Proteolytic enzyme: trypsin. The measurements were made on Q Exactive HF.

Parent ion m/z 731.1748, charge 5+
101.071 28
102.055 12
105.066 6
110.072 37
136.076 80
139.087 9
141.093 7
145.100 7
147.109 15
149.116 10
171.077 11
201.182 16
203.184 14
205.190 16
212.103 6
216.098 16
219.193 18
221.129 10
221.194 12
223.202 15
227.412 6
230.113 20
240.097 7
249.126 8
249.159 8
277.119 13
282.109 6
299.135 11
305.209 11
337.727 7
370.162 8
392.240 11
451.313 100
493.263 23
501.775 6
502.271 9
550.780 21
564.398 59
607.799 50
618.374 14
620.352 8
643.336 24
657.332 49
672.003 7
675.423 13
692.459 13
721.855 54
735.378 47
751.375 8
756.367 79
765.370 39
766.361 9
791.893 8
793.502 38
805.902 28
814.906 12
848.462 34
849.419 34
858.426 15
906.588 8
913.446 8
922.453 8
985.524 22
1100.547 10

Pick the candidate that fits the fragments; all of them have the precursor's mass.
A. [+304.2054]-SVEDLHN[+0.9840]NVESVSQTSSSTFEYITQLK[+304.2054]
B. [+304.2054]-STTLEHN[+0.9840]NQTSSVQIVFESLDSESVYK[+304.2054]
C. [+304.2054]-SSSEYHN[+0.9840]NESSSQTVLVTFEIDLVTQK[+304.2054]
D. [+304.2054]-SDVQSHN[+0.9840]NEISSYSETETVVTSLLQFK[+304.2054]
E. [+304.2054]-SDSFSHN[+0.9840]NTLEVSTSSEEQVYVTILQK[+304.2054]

A, namely [+304.2054]-SVEDLHN[+0.9840]NVESVSQTSSSTFEYITQLK[+304.2054]. b and y ions matched to peaks: 20 for A, 2 for B, 3 for C, 2 for D and 4 for E.

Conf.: 98%
Matched peaks:
101.071,imm(Q)
102.055,imm(E)
110.072,imm(H)
136.076,imm(Y)
212.103,int(QT-H2O)
216.098,int(SQ)
230.113,int(QT)
277.119,int(FE)
305.209,cleaved tag
392.240,b1
451.313,y1
493.263,b6 2+
550.780,b7 2+
564.398,y2
607.799,b8 2+
620.352,b3
657.332,b9 2+
675.423,y3-NH3
692.459,y3
721.855,b10 2+
735.378,b4
756.367,b11-H2O 2+
765.370,b11 2+
793.502,y4
805.902,b12-H2O 2+
814.906,b12 2+
848.462,b5
849.419,b13-H2O 2+
858.426,b13 2+
906.588,y5
913.446,b14-H2O 2+
922.453,b14 2+
985.524,b6
1100.547,b7